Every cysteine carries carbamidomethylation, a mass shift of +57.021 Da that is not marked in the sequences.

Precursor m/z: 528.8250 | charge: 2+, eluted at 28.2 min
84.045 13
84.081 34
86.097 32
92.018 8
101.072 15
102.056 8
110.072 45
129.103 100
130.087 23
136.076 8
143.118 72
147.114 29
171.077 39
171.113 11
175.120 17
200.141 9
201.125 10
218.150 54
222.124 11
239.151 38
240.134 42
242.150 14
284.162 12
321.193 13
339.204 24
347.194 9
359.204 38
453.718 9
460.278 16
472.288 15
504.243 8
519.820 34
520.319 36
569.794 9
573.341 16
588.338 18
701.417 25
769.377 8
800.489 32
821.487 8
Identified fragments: {"y1": 147.11, "y2": 218.15, "y3": 347.19, "y4": 460.28, "y5": 588.34, "y6": 701.42, "y7": 800.49, "y1-H2O": 129.10, "y1-NH3": 130.09, "y2-H2O": 200.14, "y2-NH3": 201.13, "b2-H2O": 239.15, "b2-NH3": 240.13, "b3-NH3": 339.20, "b7-H2O": 821.49, "a1": 101.07, "precursor-H2O^2": 519.82, "internal-IQ": 242.15, "E-H2O immonium": 84.05, "K-NH3 immonium": 84.08, "L/I immonium": 86.10, "E immonium": 102.06, "precursor-H2O^2+i": 520.32}
Ranking: {"QKVIQLEAK": 0.99}
Modified residues: none | Calculated monoisotopic mass: 1055.6339 Da | Mass error: +1.5 ppm | Explained intensity: 65% | Bond coverage: 7 of 8 | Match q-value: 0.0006 | Protein match: Fibrinogen gamma chain (FGG, A0A8D1JIK3) | Observed mass: 1055.635 Da | Order not shown by the fragments: Q1-K2

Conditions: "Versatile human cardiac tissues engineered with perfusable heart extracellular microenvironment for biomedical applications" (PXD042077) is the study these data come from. Biological source: Sus scrofa domesticus. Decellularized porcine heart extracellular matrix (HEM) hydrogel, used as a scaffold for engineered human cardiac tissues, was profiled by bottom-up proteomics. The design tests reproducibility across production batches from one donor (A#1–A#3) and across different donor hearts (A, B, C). The peptides come from proteins digested with trypsin. Spectra were acquired by HCD fragmentation; the instrument was Q Exactive HF.